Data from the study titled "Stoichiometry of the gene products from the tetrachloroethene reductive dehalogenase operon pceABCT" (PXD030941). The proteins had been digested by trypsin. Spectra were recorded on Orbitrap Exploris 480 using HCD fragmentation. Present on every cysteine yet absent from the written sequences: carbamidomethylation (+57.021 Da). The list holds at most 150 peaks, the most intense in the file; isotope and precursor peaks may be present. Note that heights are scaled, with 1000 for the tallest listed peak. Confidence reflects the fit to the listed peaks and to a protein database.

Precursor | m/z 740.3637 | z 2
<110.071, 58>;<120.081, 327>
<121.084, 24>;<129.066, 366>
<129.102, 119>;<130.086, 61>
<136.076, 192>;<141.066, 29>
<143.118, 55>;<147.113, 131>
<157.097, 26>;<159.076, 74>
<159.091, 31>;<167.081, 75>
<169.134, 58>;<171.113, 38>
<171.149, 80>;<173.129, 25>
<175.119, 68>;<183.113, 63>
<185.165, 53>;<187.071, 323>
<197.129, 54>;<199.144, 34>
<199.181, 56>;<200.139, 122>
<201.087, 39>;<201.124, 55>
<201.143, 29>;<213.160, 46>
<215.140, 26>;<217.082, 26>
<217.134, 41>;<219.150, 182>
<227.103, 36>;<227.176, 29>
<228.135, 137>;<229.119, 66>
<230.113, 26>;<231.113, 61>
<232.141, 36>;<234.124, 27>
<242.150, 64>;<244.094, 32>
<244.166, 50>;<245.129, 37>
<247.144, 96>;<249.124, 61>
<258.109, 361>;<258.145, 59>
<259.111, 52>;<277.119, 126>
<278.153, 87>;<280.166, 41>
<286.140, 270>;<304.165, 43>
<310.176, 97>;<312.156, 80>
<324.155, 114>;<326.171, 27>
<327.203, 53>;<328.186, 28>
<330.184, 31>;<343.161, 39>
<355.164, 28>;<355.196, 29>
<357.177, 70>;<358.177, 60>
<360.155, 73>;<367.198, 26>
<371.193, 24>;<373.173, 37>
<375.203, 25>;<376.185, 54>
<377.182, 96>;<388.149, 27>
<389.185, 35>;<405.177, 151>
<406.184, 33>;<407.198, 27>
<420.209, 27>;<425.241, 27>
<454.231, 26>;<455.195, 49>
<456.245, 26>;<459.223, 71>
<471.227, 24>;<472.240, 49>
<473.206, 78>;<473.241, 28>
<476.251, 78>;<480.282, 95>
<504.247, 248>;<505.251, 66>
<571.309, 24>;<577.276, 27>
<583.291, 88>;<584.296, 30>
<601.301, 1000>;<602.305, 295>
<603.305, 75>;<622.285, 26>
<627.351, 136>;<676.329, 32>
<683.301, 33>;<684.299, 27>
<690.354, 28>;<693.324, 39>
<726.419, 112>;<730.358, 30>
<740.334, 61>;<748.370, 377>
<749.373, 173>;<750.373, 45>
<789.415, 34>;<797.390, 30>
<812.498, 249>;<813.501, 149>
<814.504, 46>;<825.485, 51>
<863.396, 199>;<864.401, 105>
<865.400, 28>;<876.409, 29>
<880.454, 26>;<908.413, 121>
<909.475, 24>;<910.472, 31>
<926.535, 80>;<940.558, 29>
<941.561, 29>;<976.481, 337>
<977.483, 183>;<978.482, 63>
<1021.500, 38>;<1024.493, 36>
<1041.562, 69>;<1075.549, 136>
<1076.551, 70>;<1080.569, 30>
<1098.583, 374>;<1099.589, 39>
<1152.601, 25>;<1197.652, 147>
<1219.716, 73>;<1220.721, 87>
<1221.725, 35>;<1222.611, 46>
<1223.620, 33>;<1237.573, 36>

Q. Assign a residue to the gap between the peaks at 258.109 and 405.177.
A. A residue mass of 147.068, that of phenylalanine (F), matches the observed gap of 147.068.

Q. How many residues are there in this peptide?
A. It contains 13 residues.

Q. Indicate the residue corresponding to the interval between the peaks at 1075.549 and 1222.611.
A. With a residue mass of 147.068, phenylalanine (F) matches the gap of 147.062.

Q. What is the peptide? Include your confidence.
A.
1. GAEFVLDFPPEMK	confident, 99%

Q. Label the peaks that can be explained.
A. 601.301 is y5, 748.370 is y6, 129.066 is b2, 258.109 is b3, 976.481 is b9, 120.081 is imm. F, 602.305 is y5 iso1, 504.247 is b5, 863.396 is y7, 977.483 is b9 iso1, 749.373 is y6 iso1, 405.177 is b4, 1075.549 is y9, 147.113 is y1, 129.102 is y1-H2O, 324.155 is internal PPE, 864.401 is y7 iso1, 377.182 is a4, 583.291 is y5-H2O, 278.153 is y2, 476.251 is a5, 603.305 is y5 iso2, 360.155 is internal DFP, 1076.551 is y9 iso1, 505.251 is b5 iso1, 978.482 is b9 iso2, 130.086 is y1-NH3, 358.177 is internal EFV-H2O, 376.185 is internal EFV, 259.111 is b3 iso1, 455.195 is internal PPEM, 1222.611 is y10, 750.373 is y6 iso2, 389.185 is y3-H2O, 406.184 is b4 iso1, 1223.620 is y10 iso1, 676.329 is y11++, 730.358 is y6-H2O, 584.296 is y5-H2O iso1, 865.400 is y7 iso2, 328.186 is internal VLD, 473.241 is internal LDFP, 407.198 is y3, 230.113 is a3, 121.084 is imm. F iso1, 471.227 is internal FPPE

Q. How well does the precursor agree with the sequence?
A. Calc. m/z 740.3631, error +0.9 ppm.

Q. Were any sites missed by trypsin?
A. The peptide contains none.

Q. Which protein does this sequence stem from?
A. Histidine kinase (GQ588_03100, A0A857DGQ3), residues 82 to 94.